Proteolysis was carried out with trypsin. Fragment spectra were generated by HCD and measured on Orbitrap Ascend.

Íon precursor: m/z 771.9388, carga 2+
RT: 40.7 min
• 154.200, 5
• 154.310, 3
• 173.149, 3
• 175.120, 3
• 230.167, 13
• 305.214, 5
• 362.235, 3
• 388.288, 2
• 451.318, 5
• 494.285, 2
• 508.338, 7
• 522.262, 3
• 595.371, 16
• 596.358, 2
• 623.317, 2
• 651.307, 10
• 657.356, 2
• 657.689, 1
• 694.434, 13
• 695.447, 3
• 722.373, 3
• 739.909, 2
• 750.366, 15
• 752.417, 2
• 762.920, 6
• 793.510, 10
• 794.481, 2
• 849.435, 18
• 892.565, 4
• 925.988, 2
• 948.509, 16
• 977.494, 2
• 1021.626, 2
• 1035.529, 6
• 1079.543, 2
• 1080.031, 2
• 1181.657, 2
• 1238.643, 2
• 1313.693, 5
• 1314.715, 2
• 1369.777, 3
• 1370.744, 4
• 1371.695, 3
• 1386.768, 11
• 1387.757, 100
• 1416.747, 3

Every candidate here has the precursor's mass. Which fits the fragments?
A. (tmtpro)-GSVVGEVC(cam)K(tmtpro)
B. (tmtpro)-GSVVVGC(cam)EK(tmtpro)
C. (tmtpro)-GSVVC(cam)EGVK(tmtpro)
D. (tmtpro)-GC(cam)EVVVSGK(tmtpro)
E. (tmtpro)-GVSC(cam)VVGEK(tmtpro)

Candidate D, (tmtpro)-GC(cam)EVVVSGK(tmtpro). Ion types: b and y; matched: 3 for A, 3 for B, 3 for C, 15 for D and 3 for E.

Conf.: confident
What each peak is:
- b5, 849.435
- b6, 948.509
- y3, 595.371
- b4, 750.366
- y4, 694.434
- b3, 651.307
- y5, 793.510
- y2, 508.338
- prec-H2O++, 762.920
- b7, 1035.529
- intact tag, 305.214
- y1, 451.318
- y6, 892.565
- a4, 722.373
- b2, 522.262
- b1, 362.235
- y7, 1021.626
- y8, 1181.657
- a3, 623.317